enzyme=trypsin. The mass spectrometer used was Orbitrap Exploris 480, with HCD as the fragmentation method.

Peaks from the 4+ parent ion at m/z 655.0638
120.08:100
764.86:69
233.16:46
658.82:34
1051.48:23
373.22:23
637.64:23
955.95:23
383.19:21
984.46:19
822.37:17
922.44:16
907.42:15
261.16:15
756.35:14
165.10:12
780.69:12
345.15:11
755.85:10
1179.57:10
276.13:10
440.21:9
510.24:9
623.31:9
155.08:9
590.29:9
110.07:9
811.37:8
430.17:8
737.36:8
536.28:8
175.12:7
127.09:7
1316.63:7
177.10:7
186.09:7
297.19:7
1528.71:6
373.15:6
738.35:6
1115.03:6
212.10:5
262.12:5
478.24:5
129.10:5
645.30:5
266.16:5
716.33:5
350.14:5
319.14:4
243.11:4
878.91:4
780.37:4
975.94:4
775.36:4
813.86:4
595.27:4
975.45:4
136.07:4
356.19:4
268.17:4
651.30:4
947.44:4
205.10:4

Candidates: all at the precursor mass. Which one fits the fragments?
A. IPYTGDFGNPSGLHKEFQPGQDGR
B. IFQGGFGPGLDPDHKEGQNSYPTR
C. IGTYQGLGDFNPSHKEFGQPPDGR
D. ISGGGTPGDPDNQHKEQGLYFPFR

B = IFQGGFGPGLDPDHKEGQNSYPTR. Totals of matched b and y ions: 1 for A, 22 for B, 1 for C and 1 for D.

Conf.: confident
Fragment ions: [(110.07, "Imm-H"), (120.08, "Imm-F"), (127.09, "internal-GP-28"), (136.07, "Imm-Y"), (155.08, "internal-GP"), (175.12, "y1"), (177.10, "internal-GF-28"), (186.09, "internal-QG"), (205.10, "internal-GF"), (212.10, "internal-GPG"), (233.16, "a2"), (243.11, "internal-QN"), (261.16, "b2"), (262.12, "internal-GGF"), (266.16, "internal-HK"), (268.17, "internal-PGL"), (276.13, "internal-FQ"), (319.14, "internal-GGFG"), (350.14, "internal-PDH"), (356.19, "y3-17"), (373.22, "y3"), (383.19, "internal-PGLD"), (478.24, "internal-PDHK"), (510.24, "y13^3"), (536.28, "y4"), (590.29, "y10^2"), (595.27, "internal-PGLDPD"), (623.31, "y5"), (637.64, "y17^3"), (658.82, "y11^2"), (716.33, "y12^2"), (737.36, "y6"), (755.85, "y13-18^2"), (756.35, "y13-17^2"), (764.86, "y13^2"), (813.86, "y14-17^2"), (822.37, "y14^2"), (878.91, "y15^2"), (907.42, "y16^2"), (922.44, "y8"), (947.44, "y17-17^2"), (955.95, "y17^2"), (975.45, "y18-18^2"), (975.94, "y18-17^2"), (984.46, "y18^2"), (1051.48, "y9"), (1179.57, "y10"), (1316.63, "y11"), (1528.71, "y13")]